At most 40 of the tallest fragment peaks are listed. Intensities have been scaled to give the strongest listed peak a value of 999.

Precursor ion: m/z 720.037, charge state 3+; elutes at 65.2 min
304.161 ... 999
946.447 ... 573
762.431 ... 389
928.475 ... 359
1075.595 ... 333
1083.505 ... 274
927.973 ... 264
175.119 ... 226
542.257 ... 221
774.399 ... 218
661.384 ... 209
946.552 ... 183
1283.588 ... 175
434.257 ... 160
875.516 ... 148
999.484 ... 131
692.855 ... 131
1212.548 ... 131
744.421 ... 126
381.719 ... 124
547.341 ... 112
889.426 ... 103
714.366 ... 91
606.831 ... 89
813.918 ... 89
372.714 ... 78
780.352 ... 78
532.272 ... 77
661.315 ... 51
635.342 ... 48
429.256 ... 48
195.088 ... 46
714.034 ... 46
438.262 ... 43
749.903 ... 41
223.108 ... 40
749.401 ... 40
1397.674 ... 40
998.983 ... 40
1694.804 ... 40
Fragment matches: y1 at 175.119 | y2 at 304.161 | y4 at 532.272 | y5 at 661.315 | y6 at 774.399 | y7 at 889.426 | y8 at 946.447 | y9 at 1083.505 | y9++ at 542.257 | y10 at 1212.548 | y11 at 1283.588 | b1 at 434.257 | b2 at 547.341 | b3 at 661.384 | b4 at 762.431 | b5 at 875.516 | b6 at 946.552 | b7 at 1075.595 | b8++ at 606.831 | b9++ at 635.342 | b10++ at 692.855 | b11++ at 749.401 | b12++ at 813.918 | b14++ at 927.973 | b4-H2O at 744.421 | precursor-H2O+++ at 714.034 | precursor-NH3+++ at 714.366 | internal-HG at 195.088 | b11++ M+1 at 749.903 | b14++ M+1 at 928.475
Assignment: [TMTpro]-EINTLAEHGDLELDER
Chance of being right: 0.99
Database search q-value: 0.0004
Organism: Mus musculus
Measured neutral mass: 2157.089 Da

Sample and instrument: In terms of species, the sample is from Mus musculus. Conditions of this sample: extract: streptavidin-enriched biotinylated proteins; fraction: fraction 1. The protease here was trypsin. MS/MS fragmentation: HCD.